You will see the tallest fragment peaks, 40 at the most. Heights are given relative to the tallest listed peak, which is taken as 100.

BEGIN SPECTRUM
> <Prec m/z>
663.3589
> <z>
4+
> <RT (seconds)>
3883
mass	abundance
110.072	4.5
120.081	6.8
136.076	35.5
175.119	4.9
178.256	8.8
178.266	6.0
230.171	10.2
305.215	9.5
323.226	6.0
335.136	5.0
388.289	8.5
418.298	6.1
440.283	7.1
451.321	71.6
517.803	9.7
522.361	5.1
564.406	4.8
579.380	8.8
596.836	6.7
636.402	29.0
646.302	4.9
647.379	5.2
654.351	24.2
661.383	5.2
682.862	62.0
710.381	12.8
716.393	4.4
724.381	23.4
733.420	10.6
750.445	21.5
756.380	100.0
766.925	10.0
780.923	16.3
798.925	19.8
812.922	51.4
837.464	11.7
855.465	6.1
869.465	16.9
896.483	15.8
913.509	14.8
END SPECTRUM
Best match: [TMTpro]-ITFRPDSADGM[Oxidation]LLYNGQK[TMTpro] [confident]
Mods: a TMTpro tag on the N-terminus, oxidation on M11 and a TMTpro tag on K18; Calculated monoisotopic mass: 2649.4082 Da; Error: -0.6 ppm; Intensity explained: 73%; From protein: Basement membrane-specific heparan sulfate proteoglycan core protein (Hspg2, Q05793); Neutral mass: 2649.406 Da
Fragment ions: 120.081 is imm. F | 136.076 is imm. Y | 305.215 is cleaved tag | 335.136 is internal YNG | 418.298 is b1+ | 451.321 is y1+ | 517.803 is b6++ | 579.380 is y2+ | 596.836 is b8++ | 636.402 is y3+ | 654.351 is b9++ | 682.862 is b10++ | 733.420 is y4-NH3+ | 750.445 is y4+ | 756.380 is b11++ | 812.922 is b12++ | 869.465 is b13++ | 896.483 is y5-NH3+ | 913.509 is y5+

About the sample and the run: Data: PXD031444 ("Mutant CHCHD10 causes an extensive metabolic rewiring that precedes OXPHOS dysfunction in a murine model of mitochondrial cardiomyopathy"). Material from Mus musculus was analysed. Cleavage enzyme: trypsin. MS instrument: Orbitrap Fusion Lumos | fragmentation: HCD.